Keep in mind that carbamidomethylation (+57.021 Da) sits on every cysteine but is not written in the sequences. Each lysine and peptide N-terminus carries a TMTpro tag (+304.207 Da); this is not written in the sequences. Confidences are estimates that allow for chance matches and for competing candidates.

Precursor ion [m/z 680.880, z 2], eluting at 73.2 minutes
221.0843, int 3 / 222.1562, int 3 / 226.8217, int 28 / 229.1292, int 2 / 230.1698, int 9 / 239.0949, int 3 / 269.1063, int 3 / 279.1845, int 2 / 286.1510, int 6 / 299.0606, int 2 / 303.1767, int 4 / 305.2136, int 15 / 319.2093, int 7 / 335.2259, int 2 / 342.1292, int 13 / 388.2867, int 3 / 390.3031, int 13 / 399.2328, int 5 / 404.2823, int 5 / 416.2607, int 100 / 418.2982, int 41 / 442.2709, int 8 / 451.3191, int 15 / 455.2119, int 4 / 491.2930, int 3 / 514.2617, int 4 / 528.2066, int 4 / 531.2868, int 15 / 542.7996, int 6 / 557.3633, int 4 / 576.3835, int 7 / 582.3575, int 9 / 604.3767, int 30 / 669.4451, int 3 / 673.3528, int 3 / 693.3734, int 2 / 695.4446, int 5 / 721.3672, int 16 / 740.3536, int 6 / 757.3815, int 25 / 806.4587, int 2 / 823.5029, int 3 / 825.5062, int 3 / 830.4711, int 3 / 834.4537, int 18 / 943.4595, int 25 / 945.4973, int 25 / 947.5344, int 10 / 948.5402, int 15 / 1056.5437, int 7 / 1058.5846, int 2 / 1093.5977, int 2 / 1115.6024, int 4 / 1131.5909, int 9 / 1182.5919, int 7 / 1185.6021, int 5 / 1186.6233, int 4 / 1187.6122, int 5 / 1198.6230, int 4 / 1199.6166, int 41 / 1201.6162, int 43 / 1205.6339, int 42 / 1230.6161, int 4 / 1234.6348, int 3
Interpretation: LWPEDIGAR (99%)
Modifications: only the fixed ones | Molecular formula: C56[13C]7H98N14[15N]2O17 | Theoretical neutral mass: 1359.7471 Da | Matched intensity: 49% | Cleavages seen: 6 of 8 | From protein: Glutathione S-transferase family protein (gst, Q6MIC7) | Species: Bdellovibrio bacteriovorus | Neutral mass: 1359.745 Da
Fragment matches: 303.1767 y(3)+ +GAR; 416.2607 y(4)+ +I; 531.2868 y(5)+ +D; 757.3815 y(7)+ +PE; 943.4595 y(8)+ +W; 418.2982 b(1)+ +L; 604.3767 b(2)+ +W; 830.4711 b(4)+ +PE; 945.4973 b(5)+ +D; 1058.5846 b(6)+ +I; 1115.6024 b(7)+ +G; 229.1292 y(2)-NH3+; 286.1510 y(3)-NH3+; 399.2328 y(4)-NH3+; 514.2617 y(5)-NH3+; 740.3536 y(7)-NH3+; 390.3031 a(1)+; 576.3835 a(2)+; 342.1292 int PED; 455.2119 int PEDI; 528.2066 int WPED; 305.2136 tag ion

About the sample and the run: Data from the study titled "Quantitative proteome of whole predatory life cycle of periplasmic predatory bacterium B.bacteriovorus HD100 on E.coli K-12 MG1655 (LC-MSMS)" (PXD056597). In terms of species, the sample is from Bdellovibrio bacteriovorus HD100. Sample conditions: strain: HD100 and K-12 MG1655; material: cell pellet; genotype: wild type; medium: Ca/HEPES buffer. Proteins were digested with trypsin. Acquired on Orbitrap Fusion Lumos.